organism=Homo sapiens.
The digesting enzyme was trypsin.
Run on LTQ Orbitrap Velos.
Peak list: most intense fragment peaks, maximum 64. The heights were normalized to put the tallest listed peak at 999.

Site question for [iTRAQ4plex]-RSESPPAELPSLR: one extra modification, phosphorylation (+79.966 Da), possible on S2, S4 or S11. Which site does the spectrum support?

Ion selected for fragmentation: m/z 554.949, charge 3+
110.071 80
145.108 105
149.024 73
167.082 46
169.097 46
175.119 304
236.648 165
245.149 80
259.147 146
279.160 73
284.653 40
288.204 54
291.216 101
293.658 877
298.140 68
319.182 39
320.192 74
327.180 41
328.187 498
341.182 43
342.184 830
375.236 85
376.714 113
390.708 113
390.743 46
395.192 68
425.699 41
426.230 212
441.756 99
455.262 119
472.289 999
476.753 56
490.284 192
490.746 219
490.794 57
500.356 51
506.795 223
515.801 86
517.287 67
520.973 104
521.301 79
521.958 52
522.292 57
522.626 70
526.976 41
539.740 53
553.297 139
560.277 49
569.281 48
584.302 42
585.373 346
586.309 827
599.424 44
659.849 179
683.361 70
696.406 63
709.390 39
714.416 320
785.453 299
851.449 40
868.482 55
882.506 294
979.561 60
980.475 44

Checked against b3²⁺ at 259.147 and b3 at 517.287: S4 fits, no fit for S2. For y4 at 472.289, y5 at 585.373 and y6 at 714.416, S4 gives a match and placement on S11 gives none. With the modification at S4, the peptide reads [iTRAQ4plex]-RSES[Phospho]PPAELPSLR.

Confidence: near certain, 99%
Peaks accounted for:
mz,ion
145.11,cleaved tag
169.10,int(PA)
175.12,y1
236.65,y4²⁺
259.15,b3²⁺
288.20,y2
293.66,b4-H3PO4²⁺
298.14,int(PAE)
342.18,b5-H3PO4²⁺
375.24,y3
390.71,b6-H3PO4²⁺
395.19,int(PPAE)
426.23,b7-H3PO4²⁺
441.76,y8²⁺
455.26,y4-NH3
472.29,y4
490.28,y9²⁺
490.75,b8-H3PO4²⁺
490.79,y9²⁺+i
517.29,b3
522.29,parent-H3PO4³⁺
522.63,parent-H3PO4³⁺+i
539.74,b8²⁺
585.37,y5
586.31,b4-H3PO4
683.36,b5-H3PO4
696.41,y6-H2O
714.42,y6
785.45,y7
851.45,b7-H3PO4
882.51,y8
979.56,y9